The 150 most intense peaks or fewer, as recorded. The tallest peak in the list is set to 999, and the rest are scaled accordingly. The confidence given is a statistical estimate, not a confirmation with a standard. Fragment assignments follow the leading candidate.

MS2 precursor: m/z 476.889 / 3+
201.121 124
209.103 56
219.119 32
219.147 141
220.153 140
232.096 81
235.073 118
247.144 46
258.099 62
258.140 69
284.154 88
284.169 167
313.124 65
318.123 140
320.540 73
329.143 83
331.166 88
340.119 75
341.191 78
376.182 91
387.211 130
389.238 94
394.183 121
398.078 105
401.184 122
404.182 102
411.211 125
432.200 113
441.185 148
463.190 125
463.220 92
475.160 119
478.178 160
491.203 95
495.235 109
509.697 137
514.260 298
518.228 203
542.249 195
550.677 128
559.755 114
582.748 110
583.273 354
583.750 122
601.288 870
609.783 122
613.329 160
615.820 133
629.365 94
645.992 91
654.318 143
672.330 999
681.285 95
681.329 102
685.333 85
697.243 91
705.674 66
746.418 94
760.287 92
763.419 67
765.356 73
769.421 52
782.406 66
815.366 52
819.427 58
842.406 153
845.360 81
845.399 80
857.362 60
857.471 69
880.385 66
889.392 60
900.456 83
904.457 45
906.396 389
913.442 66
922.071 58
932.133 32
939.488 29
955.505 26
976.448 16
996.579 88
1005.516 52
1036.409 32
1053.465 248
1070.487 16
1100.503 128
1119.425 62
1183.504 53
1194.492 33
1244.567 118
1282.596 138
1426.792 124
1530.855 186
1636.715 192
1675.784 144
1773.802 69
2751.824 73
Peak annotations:
- 672.330: y6
- 601.288: y5
- 906.396: y8
- 583.273: y5-H2O
- 514.260: y4
- 1053.465: y9
- 518.228: y9-H2O²⁺
- 284.169: y2
- 654.318: y6-H2O
- 219.147: a2
- 401.184: y7-H2O²⁺
- 582.748: y10-H2O²⁺
- 463.220: internal VEFS
- 376.182: b3
- 247.144: b2
Peptide call: FVEFSM(+15.99)ASETHK [99%]
Elemental formula: C63H93N15O21S
Cleavages seen: 7 of 11
Protein match: Poly(U)-binding-splicing factor PUF60 (Puf60, Q3UEB3)
Protein positions: 521-532
Neutral mass: 1427.645 Da
Cleavage: one end was not made by the enzyme
Stretches of unproven order: F1-V2, S5-M6, E9-T10, H11-K12

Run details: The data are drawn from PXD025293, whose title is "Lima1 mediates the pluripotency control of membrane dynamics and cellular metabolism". Sample organism: Mus musculus. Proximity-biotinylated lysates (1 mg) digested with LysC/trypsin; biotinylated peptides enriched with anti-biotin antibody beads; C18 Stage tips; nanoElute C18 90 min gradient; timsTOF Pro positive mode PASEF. The sample: treatment: proximity-dependent biotinylation of Lima1 interactors; extract: anti-biotin antibody enrichment of biotinylated peptides. The protease here was trypsin. Spectra from timsTOF Pro. Processing: isotope clusters collapsed and converted to charge 1; other peaks left as measured.